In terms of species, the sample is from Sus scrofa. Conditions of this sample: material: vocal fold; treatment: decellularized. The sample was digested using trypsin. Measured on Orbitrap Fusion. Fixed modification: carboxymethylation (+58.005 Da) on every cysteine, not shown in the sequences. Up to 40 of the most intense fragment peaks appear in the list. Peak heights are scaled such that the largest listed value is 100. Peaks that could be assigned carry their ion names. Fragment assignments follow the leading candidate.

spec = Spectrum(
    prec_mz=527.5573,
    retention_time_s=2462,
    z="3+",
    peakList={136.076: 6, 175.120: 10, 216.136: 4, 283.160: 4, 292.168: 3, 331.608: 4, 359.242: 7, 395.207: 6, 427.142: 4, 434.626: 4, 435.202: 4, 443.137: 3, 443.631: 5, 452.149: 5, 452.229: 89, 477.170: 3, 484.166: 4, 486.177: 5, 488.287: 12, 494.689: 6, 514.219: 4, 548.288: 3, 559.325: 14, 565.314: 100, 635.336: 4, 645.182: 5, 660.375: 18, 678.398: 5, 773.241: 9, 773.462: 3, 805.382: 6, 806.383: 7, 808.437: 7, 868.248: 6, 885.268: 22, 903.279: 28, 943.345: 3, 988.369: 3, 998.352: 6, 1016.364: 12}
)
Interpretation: none found